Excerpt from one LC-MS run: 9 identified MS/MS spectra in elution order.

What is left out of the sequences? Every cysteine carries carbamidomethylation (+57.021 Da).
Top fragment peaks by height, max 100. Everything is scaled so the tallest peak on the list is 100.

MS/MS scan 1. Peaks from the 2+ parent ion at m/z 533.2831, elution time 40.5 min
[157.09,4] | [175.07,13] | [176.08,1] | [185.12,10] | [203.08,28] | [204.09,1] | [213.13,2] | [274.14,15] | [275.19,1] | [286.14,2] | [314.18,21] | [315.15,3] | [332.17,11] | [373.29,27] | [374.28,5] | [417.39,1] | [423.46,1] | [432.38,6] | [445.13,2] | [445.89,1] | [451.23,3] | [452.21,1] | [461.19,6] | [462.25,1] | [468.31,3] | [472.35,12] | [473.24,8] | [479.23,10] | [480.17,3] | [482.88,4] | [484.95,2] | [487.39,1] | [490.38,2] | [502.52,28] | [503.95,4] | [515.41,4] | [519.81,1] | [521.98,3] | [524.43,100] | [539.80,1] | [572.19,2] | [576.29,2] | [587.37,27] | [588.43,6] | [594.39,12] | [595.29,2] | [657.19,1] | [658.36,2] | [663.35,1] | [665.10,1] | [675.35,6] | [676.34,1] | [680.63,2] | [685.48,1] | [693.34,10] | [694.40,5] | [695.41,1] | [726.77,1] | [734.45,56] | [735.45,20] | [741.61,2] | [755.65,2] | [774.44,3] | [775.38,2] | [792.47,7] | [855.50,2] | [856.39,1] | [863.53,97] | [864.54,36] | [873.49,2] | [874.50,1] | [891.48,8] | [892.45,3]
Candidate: TTEFDVVVR (99%)
Modifications: none; Precursor neutral mass: 1064.552 Da; Stretches of unproven order: none
Explained peaks: prec-H2O^2 at 524.43, y7 at 863.53, y6 at 734.45, y7 13C at 864.54, b2 at 203.08, y3 at 373.29, y5 at 587.37, b3-H2O at 314.18, y6 13C at 735.45, y2 at 274.14, y1 or a2 at 175.07, y4 at 472.35, b5 at 594.39, b3 at 332.17, b2-H2O at 185.12, b6 at 693.34, b4 at 479.23, b8 at 891.48, b7 at 792.47, y5 13C at 588.43, y7^2 at 432.38, b4-H2O at 461.19, b6-H2O at 675.35, b6 13C at 694.40, y3 13C at 374.28, y8^2 at 482.88, y1-H2O at 157.09, b4 13C at 480.17, a4 at 451.23, b7-H2O at 774.44, b8 13C at 892.45, b8-H2O at 873.49, b5 13C at 595.29, b5-H2O at 576.29, b6-H2O 13C at 676.34, b4-H2O 13C at 462.25, b8-H2O 13C at 874.50

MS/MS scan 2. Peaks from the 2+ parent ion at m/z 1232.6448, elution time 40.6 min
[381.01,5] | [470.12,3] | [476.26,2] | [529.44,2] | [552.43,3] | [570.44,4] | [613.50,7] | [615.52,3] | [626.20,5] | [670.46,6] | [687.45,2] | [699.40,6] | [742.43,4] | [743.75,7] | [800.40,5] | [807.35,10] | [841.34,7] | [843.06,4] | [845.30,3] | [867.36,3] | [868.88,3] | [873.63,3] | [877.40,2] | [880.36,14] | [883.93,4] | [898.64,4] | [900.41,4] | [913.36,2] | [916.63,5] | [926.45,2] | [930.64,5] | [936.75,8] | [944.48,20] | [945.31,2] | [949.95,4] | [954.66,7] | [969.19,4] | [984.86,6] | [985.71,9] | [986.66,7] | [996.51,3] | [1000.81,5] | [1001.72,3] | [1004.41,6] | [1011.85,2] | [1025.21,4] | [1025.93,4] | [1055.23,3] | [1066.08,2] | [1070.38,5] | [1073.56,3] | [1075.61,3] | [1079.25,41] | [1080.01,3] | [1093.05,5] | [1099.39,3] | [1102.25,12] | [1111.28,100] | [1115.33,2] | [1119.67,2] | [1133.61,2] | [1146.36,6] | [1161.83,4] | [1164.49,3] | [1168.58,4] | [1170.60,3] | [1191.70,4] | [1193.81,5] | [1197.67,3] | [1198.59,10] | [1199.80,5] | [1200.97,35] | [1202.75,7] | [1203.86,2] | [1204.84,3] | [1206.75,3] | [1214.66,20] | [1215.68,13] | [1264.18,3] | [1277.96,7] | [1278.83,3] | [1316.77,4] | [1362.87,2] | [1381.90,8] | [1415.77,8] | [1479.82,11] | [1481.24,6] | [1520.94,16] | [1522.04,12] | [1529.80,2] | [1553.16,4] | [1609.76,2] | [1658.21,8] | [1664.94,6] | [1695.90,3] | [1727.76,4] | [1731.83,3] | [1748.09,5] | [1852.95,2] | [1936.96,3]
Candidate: AM[+15.9949]QEHGHHPLLLVGGATGLIGDPK (98%)
Modifications: oxidation on M2; Precursor neutral mass: 2463.275 Da; Stretches of unproven order: A1-E4, P9-L11, L12-V13, G14-A16, G18-L19, I20-D22, P23-K24
Explained peaks: b22^2 at 1111.28, b8 at 944.48, y16 at 1520.94, b22-H2O^2 at 1102.25, y16 13C at 1522.04, b13 at 1479.82, b7 at 807.35, y11 at 985.71, y11 13C at 986.66, b5 at 613.50, b16 at 1664.94, y7 at 699.40, b6 at 670.46, y8 at 800.40, b17-H2O at 1748.09, y13 at 1197.67, b8 13C at 945.31, y5 at 529.44, b12-H2O at 1362.87, b8-H2O at 926.45, b4 at 476.26

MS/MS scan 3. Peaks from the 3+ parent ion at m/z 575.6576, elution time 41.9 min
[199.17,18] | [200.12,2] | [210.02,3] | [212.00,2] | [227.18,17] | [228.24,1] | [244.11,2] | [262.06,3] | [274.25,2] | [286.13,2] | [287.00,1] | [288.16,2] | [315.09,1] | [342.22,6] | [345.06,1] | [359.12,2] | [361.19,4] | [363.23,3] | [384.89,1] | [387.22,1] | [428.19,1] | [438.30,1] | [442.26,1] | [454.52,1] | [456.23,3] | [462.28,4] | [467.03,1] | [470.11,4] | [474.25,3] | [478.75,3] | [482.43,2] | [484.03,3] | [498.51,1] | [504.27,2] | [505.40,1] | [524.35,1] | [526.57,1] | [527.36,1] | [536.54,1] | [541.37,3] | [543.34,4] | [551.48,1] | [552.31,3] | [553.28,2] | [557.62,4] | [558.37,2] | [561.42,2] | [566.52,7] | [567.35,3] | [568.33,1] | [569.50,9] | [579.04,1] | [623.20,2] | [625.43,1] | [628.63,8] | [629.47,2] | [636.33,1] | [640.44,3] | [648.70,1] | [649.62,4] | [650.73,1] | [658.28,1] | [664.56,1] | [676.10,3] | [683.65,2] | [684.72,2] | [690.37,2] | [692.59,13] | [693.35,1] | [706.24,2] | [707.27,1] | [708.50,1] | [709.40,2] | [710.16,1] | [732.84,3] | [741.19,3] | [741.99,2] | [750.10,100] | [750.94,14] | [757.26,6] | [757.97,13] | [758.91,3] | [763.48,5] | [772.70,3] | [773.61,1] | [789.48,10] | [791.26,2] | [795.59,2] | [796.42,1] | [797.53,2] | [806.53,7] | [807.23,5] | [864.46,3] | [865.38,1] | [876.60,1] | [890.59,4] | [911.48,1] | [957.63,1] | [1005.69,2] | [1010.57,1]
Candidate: LLDQVAEASDRPLAVK (99%)
Modifications: none; Precursor neutral mass: 1723.951 Da; Stretches of unproven order: A8-K16
Explained peaks: y14^2 at 750.10, a2 at 199.17, b2 at 227.18, y13^2 at 692.59, b5 at 569.50, y12^2 at 628.63, y15^2 at 806.53, b3 at 342.22, y10^2 at 543.34, b5-NH3 at 552.31, y9^2 at 478.75, b6 at 640.44

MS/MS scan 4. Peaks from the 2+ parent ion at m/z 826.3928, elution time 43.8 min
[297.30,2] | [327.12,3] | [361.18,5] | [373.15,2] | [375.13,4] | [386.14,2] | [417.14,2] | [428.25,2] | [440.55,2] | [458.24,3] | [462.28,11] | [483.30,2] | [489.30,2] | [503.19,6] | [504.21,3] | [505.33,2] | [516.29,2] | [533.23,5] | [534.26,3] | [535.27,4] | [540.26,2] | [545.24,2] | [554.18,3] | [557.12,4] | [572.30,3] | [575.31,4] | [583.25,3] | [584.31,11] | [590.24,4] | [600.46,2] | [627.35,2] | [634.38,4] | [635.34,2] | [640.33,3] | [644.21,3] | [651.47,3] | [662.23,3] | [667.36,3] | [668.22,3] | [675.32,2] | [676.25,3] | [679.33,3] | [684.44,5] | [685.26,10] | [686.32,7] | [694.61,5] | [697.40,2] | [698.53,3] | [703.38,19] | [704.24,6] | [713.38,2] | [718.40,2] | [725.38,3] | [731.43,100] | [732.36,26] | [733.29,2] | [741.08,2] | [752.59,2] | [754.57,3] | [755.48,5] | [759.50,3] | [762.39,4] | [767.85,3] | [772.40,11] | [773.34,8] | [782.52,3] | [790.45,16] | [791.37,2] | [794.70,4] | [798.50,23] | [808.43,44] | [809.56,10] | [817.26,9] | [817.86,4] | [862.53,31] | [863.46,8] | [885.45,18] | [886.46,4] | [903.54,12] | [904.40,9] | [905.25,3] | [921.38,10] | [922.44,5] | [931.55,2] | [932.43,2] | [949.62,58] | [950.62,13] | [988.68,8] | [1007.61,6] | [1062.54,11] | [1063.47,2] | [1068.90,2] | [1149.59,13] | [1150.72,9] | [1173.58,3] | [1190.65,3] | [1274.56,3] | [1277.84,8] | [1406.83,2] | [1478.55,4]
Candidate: NMEQSLSMPTATSVR (99%)
Modifications: none; Precursor neutral mass: 1650.771 Da; Stretches of unproven order: N1-E3, S13-R15
Explained peaks: y7 at 731.43, y9 at 949.62, y8 at 862.53, y7 13C at 732.36, b6 at 703.38, b7 at 790.45, y11 at 1149.59, y9 13C at 950.62, b8-H2O at 903.54, y4 at 462.28, b7-H2O at 772.40, y10 at 1062.54, b6-H2O at 685.26, b8 at 921.38, prec-H2O^2 at 817.26, y11 13C at 1150.72, y8 13C at 863.46, b4 at 503.19, b6 13C at 704.24, y5 at 533.23, b8 13C at 922.44, y3 at 361.18, b5 at 590.24, b3 at 375.13, y6 at 634.38, y11^2 at 575.31, a7 at 762.39, b11 at 1190.65, b5-H2O at 572.30, b11-NH3 at 1173.58, b12-NH3 at 1274.56, a6 at 675.32, y9-H2O at 931.55, y5-NH3 at 516.29, b7 13C at 791.37, y10 13C at 1063.47, y7-H2O at 713.38

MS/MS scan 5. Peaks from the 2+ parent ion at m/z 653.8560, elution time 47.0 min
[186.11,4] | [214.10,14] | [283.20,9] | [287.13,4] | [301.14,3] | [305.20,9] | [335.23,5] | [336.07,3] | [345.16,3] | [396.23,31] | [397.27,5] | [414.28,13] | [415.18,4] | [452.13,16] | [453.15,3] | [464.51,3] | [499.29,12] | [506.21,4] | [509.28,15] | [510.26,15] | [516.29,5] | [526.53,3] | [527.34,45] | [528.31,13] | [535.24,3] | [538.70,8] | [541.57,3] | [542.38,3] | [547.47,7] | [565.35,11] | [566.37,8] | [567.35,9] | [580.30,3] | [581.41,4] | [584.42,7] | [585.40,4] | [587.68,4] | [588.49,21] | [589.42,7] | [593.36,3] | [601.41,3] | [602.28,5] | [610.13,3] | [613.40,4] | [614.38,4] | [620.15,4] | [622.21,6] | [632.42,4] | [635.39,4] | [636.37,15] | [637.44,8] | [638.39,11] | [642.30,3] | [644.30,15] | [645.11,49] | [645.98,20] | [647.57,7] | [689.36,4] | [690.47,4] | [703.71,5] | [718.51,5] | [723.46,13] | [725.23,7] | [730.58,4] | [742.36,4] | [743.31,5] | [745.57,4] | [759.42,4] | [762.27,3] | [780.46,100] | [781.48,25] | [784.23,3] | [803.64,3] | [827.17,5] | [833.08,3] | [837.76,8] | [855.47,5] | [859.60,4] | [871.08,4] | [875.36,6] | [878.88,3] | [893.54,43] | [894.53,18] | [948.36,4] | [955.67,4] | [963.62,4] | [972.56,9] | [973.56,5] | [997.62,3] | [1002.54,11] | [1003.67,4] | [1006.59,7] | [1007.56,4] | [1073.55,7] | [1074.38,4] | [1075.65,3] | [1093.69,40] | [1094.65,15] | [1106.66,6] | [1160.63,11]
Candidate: NVSLLGASLM[+15.9949]ASK (99%)
Modifications: oxidation on M10; Precursor neutral mass: 1305.697 Da; Stretches of unproven order: N1-V2, A7-S8
Explained peaks: y8 at 780.46, prec-H2O^2 at 645.11, b5 at 527.34, y9 at 893.54, y11 at 1093.69, b4-H2O at 396.23, y8 13C at 781.48, y9 13C at 894.53, y4 at 452.13, b5-H2O at 509.28, y11 13C at 1094.65, b2 at 214.10, b5 13C at 528.31, b4 at 414.28, y7 at 723.46, a5 at 499.29, b12 at 1160.63, b7-NH3 at 638.39, y5 at 565.35, b10 at 1002.54, b6-NH3 at 567.35, b3-H2O at 283.20, y3 at 305.20, b11 at 1073.55, y10 at 1006.59, b6 at 584.42, b9 at 855.47, b4 13C at 415.18, y10 13C at 1007.56, b11 13C at 1074.38, a2 at 186.11, b8 at 742.36, y6-NH3 at 635.39, b10 13C at 1003.67, b3 at 301.14, y11-H2O at 1075.65, y4 13C at 453.15

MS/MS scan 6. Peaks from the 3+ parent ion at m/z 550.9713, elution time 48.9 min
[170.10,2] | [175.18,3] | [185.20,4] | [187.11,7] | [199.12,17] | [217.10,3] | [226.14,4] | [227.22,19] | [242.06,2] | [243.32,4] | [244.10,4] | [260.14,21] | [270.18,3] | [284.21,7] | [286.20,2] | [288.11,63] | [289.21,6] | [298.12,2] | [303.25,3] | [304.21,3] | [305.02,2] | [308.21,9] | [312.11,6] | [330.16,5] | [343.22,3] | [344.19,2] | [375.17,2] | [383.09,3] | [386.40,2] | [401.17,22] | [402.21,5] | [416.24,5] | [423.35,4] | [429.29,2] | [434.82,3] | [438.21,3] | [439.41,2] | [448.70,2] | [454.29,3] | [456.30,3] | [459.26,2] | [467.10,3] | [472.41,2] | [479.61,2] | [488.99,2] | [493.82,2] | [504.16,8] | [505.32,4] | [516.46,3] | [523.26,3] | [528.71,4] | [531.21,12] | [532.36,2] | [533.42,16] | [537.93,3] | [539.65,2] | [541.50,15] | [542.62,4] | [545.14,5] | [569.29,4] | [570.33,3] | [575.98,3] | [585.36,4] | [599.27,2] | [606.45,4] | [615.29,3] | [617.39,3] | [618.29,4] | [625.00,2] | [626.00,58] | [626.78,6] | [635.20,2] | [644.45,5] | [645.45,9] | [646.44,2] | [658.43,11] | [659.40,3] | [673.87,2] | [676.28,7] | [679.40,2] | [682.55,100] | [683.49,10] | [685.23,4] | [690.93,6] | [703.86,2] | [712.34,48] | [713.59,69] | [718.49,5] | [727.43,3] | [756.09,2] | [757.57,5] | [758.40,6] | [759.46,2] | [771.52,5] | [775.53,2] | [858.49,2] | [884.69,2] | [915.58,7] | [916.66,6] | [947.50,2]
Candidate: TWLPSHAQLIEVTR (99%)
Modifications: none; Precursor neutral mass: 1649.892 Da; Stretches of unproven order: T1-W2, P4-S5, H6-A7, Q8-I10, V12-T13
Explained peaks: y12^2 at 682.55, b2 at 288.11, y11^2 at 626.00, y6-H2O at 712.34, b3 at 401.17, a2 at 260.14, y4 at 504.16, b3 13C at 402.21, y4 13C at 505.32, b5 at 585.36, y1 at 175.18, y3 at 375.17, y7 at 858.49

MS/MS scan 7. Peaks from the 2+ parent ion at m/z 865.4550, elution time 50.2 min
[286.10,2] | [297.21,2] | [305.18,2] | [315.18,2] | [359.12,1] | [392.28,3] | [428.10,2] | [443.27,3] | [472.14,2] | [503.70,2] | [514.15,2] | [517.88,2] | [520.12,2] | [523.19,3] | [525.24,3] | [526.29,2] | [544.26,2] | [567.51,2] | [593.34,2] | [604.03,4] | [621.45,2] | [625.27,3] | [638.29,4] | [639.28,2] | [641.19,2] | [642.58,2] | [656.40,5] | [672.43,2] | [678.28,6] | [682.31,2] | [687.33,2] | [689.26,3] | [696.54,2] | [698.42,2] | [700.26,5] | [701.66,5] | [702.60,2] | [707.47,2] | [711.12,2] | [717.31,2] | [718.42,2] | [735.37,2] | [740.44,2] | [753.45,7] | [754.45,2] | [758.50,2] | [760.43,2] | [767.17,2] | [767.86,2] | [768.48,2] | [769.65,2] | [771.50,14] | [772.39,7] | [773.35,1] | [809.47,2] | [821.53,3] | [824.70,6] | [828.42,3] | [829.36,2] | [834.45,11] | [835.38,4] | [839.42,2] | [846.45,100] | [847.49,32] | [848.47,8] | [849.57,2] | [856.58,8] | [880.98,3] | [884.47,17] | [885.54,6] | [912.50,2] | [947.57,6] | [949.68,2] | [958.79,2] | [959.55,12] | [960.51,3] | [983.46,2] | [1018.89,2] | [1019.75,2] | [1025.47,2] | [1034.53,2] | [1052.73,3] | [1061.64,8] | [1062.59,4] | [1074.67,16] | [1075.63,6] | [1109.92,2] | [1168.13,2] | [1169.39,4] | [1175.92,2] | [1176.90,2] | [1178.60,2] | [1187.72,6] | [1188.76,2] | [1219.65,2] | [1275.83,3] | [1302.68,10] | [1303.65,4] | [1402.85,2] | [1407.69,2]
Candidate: ALGSVDLDIPAGTQSGTK (99%)
Modifications: none; Precursor neutral mass: 1728.895 Da; Stretches of unproven order: A1-V5, P10-A11, T13-Q14, G16-K18
Explained peaks: y9 at 846.45, y9 13C at 847.49, b9 at 884.47, y11 at 1074.67, b8 at 771.50, y10 at 959.55, y13 at 1302.68, prec-H2O^2 at 856.58, b8-H2O at 753.45, b8 13C at 772.39, b9 13C at 885.54, y12 at 1187.72, y7 at 678.28, y11 13C at 1075.63, b7 at 656.40, b7-H2O at 638.29, y13 13C at 1303.65, y9-H2O at 828.42, b6-H2O at 525.24, y10 13C at 960.51, b11 at 1052.73, y4 at 392.28, b8-H2O 13C at 754.45, y12 13C at 1188.76, y6 at 621.45, y3 at 305.18, b11-H2O at 1034.53, b7-H2O 13C at 639.28

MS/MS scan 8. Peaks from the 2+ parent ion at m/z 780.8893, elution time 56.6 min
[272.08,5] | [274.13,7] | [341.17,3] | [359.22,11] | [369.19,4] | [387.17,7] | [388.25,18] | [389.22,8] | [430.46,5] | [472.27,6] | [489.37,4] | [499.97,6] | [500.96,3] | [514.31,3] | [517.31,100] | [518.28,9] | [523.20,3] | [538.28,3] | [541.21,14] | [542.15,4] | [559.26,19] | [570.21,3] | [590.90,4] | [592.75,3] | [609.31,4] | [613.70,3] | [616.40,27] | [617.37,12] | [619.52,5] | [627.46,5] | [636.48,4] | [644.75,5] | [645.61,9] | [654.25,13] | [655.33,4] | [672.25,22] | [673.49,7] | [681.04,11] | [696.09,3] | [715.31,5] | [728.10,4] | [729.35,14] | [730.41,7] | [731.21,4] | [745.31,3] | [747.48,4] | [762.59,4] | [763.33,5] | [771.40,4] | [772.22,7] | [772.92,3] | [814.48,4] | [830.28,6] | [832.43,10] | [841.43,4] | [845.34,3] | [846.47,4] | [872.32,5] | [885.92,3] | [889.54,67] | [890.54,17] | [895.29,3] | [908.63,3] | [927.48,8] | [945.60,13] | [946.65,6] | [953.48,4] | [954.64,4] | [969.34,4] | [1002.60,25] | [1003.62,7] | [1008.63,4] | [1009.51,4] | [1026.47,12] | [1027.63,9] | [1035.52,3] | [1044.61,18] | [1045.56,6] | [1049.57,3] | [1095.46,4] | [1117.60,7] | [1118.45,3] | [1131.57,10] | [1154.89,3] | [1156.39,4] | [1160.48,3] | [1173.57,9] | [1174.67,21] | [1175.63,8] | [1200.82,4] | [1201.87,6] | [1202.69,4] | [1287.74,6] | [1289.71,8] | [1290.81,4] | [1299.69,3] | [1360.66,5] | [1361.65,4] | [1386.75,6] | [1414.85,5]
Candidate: SLADGDICLVENVR (99%)
Modifications: only the fixed ones; Precursor neutral mass: 1559.764 Da; Stretches of unproven order: S1-L2
Explained peaks: y4 at 517.31, y7 at 889.54, y5 at 616.40, y8 at 1002.60, y10 at 1174.67, b6 at 559.26, y3 at 388.25, b10 at 1044.61, y7 13C at 890.54, b6-H2O at 541.21, y6 at 729.35, b9 at 945.60, b10-H2O at 1026.47, y5 13C at 617.37, y12^2 at 681.04, a4 at 359.22, b8 at 832.43, y11^2 at 645.61, y4 13C at 518.28, b11 at 1173.57, b10-H2O 13C at 1027.63, b9-H2O at 927.48, y10 13C at 1175.63, y11 at 1289.71, y9 at 1117.60, y6 13C at 730.41, b4 at 387.17, y8 13C at 1003.62, b12 at 1287.74, b13 at 1386.75, b10 13C at 1045.56, b9 13C at 946.65, y12 at 1360.66, b8-H2O at 814.48, b6-H2O 13C at 542.15, y11 13C at 1290.81, y12 13C at 1361.65, b4-H2O at 369.19, y9 13C at 1118.45

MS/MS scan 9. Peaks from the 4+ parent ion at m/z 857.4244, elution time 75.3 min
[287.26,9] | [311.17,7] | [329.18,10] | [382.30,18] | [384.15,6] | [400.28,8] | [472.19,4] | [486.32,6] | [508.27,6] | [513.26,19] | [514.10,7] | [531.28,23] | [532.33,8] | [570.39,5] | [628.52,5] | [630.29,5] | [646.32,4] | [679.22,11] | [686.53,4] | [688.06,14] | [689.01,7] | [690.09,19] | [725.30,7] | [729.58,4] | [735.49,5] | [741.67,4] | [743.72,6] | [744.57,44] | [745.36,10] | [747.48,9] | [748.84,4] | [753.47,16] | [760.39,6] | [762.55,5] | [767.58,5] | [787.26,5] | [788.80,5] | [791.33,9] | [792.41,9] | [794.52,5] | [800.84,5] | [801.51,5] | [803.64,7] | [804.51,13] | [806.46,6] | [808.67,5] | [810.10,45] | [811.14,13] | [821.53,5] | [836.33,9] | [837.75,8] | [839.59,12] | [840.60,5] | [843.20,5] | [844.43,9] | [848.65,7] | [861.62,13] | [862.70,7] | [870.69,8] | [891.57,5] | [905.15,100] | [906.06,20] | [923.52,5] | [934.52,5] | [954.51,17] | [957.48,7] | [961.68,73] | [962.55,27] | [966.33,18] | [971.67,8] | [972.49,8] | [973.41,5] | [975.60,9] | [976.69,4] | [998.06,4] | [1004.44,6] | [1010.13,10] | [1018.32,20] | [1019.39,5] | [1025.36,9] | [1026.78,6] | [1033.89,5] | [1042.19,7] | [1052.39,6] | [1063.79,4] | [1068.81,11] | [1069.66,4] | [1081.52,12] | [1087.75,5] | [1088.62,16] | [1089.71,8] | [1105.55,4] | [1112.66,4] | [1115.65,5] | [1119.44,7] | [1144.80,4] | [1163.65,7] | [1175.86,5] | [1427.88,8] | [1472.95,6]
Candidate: SVAAAMPTSSSLSTTLLSDLDGAVVTDGRDFADR (99%)
Modifications: none; Precursor neutral mass: 3425.668 Da; Stretches of unproven order: S1-A4, P7-T14, D19-L20, G22-V25, T26-D27, G28-D30, F31-R34
Explained peaks: y17^2 at 905.15, y18^2 at 961.68, b17^2 at 810.10, b6 at 531.28, y19^2 at 1018.32, b6-H2O at 513.26, y13^2 at 690.09, y28^3 at 966.33, b5-H2O at 382.30, b16^2 at 753.47, y16^2 at 861.62, y20^2 at 1068.81, y19^3 at 679.22, y29^3 at 1010.13, b4 at 329.18, y7 at 836.33, b18-H2O^2 at 844.43, b21^2 at 1025.36, y14^2 at 747.48, b5 at 400.28, b11-H2O at 972.49, b6 13C at 532.33, b6-H2O 13C at 514.10, b4-H2O at 311.17, y4 at 508.27, y9 at 1052.39, b11-H2O 13C at 973.41

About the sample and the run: Derived from Cutibacterium granulosum DSM 20700. Peptides were generated by digestion with trypsin. Fragmentation: CID; instrument: Orbitrap Fusion Lumos. Fragment m/z values are accurate only to about 0.5.